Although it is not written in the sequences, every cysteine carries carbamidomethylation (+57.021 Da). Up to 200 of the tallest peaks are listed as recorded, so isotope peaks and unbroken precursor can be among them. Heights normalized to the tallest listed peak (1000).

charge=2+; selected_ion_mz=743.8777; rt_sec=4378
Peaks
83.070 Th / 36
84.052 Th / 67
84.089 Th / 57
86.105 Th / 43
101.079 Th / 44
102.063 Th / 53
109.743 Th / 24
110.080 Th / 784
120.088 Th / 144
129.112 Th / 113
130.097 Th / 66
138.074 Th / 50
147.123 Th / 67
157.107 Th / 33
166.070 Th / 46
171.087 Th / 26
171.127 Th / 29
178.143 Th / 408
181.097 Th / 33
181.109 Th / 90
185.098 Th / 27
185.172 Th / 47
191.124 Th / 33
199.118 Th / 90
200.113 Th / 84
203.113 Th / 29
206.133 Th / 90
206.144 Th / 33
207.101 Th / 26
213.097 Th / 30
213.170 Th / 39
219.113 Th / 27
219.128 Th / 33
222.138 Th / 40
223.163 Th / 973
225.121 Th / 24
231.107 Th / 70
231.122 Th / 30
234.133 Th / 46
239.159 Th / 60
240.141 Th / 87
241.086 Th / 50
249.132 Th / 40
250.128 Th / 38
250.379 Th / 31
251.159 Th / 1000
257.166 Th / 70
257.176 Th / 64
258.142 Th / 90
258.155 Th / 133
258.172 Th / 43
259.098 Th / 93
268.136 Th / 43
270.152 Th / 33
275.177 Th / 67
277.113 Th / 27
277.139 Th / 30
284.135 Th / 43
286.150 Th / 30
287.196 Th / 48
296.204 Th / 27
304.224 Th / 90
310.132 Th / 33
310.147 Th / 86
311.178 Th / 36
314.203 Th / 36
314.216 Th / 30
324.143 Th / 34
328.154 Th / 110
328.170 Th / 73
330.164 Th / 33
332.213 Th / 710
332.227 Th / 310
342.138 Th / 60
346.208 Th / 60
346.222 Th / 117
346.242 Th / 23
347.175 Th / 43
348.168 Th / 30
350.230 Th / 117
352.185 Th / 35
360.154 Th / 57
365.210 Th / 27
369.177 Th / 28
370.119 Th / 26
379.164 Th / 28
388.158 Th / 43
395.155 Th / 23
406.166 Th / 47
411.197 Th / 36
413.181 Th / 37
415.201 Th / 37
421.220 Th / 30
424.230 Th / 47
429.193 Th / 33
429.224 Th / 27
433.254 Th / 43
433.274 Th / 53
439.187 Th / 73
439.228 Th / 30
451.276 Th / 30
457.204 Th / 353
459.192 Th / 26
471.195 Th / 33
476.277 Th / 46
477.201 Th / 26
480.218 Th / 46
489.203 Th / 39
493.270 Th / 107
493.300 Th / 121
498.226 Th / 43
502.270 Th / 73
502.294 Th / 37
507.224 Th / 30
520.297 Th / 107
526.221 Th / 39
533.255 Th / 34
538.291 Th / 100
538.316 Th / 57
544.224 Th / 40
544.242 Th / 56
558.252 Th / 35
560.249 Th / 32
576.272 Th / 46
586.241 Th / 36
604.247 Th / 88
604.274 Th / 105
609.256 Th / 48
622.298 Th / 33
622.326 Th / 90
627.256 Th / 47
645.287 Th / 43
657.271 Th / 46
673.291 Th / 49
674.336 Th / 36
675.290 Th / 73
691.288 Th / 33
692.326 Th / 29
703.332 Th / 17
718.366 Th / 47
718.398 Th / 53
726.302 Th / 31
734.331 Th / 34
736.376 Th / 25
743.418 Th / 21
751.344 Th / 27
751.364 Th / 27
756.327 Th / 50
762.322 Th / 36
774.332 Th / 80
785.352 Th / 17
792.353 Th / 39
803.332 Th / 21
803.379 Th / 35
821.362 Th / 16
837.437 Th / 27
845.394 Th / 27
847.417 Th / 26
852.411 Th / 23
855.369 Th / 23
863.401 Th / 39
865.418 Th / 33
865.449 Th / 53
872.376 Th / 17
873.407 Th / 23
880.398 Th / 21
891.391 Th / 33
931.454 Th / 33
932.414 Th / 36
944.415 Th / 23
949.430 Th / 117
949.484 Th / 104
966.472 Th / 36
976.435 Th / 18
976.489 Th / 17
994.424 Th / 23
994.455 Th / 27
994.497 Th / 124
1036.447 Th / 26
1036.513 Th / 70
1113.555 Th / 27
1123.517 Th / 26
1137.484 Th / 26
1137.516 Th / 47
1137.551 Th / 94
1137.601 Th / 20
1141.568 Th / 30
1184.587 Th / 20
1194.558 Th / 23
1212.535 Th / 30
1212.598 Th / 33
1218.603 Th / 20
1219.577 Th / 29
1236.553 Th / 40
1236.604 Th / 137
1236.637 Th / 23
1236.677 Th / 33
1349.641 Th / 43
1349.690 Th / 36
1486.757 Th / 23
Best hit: HLVTSPTEEFAQK (confidence 99%)
Calculated mass: 1485.7464 Da
Precursor mass error: -3.7 ppm
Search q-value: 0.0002
From protein: Small ribosomal subunit protein bS1 (rpsA, P56008)
Taxon: Helicobacter pylori
Residues the ladder does not order: Q12-K13
Assigned peaks: y2-17 = 258.14 | y2 = 275.18 | b3-18 = 332.21 | y3 = 346.21 | b8-18(2+) = 424.23 | b4-18 = 433.25 | b4 = 451.28 | y4 = 493.27 | b5-18 = 520.30 | b5 = 538.29 | y5 = 622.33 | b7-18 = 718.40 | y6-17 = 734.33 | y6 = 751.36 | y7 = 852.41 | b8 = 865.45 | y8-18 = 931.45 | y8 = 949.48 | b9-18 = 976.49 | b9 = 994.50 | y9 = 1036.51 | y10 = 1137.55 | b10 = 1141.57 | b11 = 1212.60 | y11-18 = 1218.60 | y11-17 = 1219.58 | y11 = 1236.60 | y12 = 1349.69 | prec = 1486.76

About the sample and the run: Experimental condition: organism: Helicobacter pylori. For digestion, trypsin was used.